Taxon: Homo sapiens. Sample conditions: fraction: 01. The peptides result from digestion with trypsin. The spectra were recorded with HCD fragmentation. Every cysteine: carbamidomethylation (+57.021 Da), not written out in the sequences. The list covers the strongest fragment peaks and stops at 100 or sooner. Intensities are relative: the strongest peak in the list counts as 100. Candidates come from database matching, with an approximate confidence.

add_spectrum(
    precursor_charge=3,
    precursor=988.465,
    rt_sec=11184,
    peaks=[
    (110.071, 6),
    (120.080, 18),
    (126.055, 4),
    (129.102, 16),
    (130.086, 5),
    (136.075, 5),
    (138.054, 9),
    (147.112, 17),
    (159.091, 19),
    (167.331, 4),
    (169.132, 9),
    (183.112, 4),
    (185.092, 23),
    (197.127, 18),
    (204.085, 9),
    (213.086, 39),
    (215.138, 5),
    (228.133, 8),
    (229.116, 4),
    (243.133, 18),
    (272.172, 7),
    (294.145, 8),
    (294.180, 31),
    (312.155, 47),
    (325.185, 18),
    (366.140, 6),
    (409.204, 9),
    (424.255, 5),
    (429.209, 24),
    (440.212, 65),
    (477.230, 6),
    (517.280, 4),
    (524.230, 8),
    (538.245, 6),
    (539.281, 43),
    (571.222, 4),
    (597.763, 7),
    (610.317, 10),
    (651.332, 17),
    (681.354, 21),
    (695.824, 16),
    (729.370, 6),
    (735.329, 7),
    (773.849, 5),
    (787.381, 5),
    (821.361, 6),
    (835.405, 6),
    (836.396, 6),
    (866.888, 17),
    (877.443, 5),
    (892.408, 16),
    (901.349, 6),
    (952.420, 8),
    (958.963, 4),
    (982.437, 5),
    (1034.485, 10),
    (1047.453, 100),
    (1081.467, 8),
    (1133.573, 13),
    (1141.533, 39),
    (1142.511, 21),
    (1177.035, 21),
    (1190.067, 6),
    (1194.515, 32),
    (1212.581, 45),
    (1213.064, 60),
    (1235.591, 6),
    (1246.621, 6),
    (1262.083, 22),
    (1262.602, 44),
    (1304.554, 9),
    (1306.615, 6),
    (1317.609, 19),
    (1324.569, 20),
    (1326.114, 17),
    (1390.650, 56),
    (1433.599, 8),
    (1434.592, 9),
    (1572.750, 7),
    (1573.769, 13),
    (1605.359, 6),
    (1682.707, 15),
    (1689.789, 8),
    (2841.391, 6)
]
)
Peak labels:
ion	m/z
imm(H)	110.071
imm(F)	120.080
y1-H2O	129.102
y1-NH3	130.086
y1	147.112
internal PV-CO	169.132
a2	185.092
internal PV	197.127
b2	213.086
internal IE-CO	215.138
internal VQ	228.133
internal IE	243.133
b3-H2O	294.145
b3	312.155
internal PVQ	325.185
internal PVQV	424.255
b4	440.212
y4	477.230
y9++	524.230
b5	539.281
y10++	597.763
b6	610.317
b7	681.354
y12++	695.824
y7	821.361
b17++	835.405
y15-H2O++	836.396
y9	1047.453
y21++	1141.533
y22++	1177.035
y10	1194.515
y23++	1212.581
y24++	1262.083
y25-NH3++	1317.609
y25++	1326.114
y12	1390.650
b16	1572.750
y15	1689.789
Assignment: DPVQVAAPSDHGVGIEPVFPENTENSEK isolated at M+1 (0.90)
Modified residues: none | Chemical formula: C128H196N34O47 | Calculated monoisotopic mass: 2961.3992 Da | Source protein: Tripeptidyl-peptidase 2 (TPP2, P29144) | Residues: 537-564 | Neutral mass: 2962.373 Da (M+1 peak) | Order not shown by the fragments: D1-P2, P8-V13, G14-E16, P20-E21, N22-E24, N25-E27